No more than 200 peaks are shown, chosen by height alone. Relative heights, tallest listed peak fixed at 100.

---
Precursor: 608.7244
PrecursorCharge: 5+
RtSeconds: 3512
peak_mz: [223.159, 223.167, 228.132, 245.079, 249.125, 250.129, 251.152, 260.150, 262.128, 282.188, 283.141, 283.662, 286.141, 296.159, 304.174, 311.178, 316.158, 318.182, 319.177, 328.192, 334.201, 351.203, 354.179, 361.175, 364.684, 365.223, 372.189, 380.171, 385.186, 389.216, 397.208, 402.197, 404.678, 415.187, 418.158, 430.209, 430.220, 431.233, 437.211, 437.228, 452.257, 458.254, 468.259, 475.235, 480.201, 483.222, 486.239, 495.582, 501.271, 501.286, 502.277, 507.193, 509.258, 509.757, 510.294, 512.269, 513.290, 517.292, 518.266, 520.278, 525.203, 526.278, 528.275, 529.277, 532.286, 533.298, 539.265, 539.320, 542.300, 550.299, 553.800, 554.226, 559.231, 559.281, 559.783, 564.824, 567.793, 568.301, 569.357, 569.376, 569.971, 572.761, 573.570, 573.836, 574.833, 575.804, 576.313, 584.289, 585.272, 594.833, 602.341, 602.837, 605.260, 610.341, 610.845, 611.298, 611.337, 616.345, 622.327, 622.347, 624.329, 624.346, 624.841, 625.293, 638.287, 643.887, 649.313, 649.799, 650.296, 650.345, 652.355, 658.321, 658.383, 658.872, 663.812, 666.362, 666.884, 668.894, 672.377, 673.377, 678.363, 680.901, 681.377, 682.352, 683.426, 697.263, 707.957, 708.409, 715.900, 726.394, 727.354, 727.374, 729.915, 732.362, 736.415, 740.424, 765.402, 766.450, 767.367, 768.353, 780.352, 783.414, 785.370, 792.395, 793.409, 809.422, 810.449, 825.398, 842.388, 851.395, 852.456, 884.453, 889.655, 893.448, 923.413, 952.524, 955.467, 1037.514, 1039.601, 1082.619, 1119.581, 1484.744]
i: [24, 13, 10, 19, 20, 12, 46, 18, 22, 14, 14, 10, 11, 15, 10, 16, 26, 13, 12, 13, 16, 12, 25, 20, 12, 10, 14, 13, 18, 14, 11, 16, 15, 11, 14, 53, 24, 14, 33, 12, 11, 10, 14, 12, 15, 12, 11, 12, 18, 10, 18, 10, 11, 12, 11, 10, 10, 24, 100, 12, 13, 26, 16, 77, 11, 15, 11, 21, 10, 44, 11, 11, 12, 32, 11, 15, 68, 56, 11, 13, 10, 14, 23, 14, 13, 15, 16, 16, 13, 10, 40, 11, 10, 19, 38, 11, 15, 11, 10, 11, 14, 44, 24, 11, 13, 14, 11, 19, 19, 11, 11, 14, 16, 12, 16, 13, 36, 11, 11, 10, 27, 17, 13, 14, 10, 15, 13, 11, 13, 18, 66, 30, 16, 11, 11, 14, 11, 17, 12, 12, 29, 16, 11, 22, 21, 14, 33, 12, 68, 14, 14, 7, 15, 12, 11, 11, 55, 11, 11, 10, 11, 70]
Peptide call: HIADLAGNKDVILPVPAFNVIN(deam)GGSHAGNK 0.99
Mods: deamidation on N22
Precursor mass error: -2.7 ppm
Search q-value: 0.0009
Neutral mass: 3038.586 Da
What each peak is: y3 at 318.18, y4 at 389.22, y5 at 526.28, y8 at 727.35, y9 at 842.39, y10 at 955.47, y13^2 at 658.32, y16^3 at 528.28, b2 at 251.15, b4 at 437.21, b5 at 550.30, b6^2 at 311.18, b7 at 678.36, b8 at 792.40, b10^2 at 518.27, b11^2 at 567.79, b12^2 at 624.35, b13^2 at 680.90, y4-NH3 at 372.19, y5-NH3 at 509.26, y11-NH3 at 1037.51, y13-H2O^2 at 649.31, b3-H2O at 304.17, b5-H2O at 532.29, b10-NH3^2 at 509.76, b11-NH3^2 at 559.28, b13-NH3^2 at 672.38, a2 at 223.16, int IN(deam)G at 286.14, int DVI at 328.19, int PVPA at 365.22, int HAGN at 380.17, int PAFN at 430.21, int PAFNV at 529.28, b11-NH3^2 iso1 at 559.78

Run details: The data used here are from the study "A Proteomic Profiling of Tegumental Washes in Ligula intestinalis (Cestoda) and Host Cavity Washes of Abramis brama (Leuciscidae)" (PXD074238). The sample: extract: PBS wash with protease inhibitors. The peptides come from proteins digested with trypsin. Data acquired on timsTOF Pro.